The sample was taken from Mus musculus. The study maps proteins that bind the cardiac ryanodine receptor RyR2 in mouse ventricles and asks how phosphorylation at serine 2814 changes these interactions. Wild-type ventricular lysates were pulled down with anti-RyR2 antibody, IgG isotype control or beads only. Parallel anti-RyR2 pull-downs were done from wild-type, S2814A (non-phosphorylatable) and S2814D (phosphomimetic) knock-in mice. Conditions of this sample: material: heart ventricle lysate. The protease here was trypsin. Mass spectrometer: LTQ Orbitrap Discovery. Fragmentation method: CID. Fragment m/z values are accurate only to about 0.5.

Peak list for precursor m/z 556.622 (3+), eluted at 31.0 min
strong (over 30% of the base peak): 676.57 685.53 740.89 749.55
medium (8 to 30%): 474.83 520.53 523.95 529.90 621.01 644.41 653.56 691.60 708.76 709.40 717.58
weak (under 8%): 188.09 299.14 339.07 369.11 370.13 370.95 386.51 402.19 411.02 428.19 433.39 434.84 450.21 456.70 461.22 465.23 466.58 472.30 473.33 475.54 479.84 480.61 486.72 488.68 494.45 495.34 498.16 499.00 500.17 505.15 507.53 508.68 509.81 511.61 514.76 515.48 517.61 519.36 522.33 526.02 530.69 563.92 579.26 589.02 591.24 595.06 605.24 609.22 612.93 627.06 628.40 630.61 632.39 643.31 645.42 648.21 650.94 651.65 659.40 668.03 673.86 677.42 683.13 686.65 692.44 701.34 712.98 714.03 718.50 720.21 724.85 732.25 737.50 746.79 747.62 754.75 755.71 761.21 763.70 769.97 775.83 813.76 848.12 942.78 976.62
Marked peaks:
| m/z | ion |
|---|---|
| 450.21 | y3 |
| 579.26 | y4 |
| 474.83 | y7^2 |
| 621.01 | y9^2 |
| 685.53 | y10^2 |
| 749.55 | y11^2 |
| 299.14 | b2 |
| 428.19 | b3 |
| 591.24 | b4 |
| 720.21 | b5 |
| 488.68 | b7^2 |
| 673.86 | b10^2 |
| 676.57 | y10-H2O^2 |
Possible peptides:
* (+57.02)-IQEYEKQLEKM(+15.99)R - highly likely
Modified residues: carbamidomethylation on the N-terminus and oxidation on M11; Calculated monoisotopic mass: 1666.8349 Da; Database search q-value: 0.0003; Residues whose order the peaks leave open: K6-Q7, M11-R12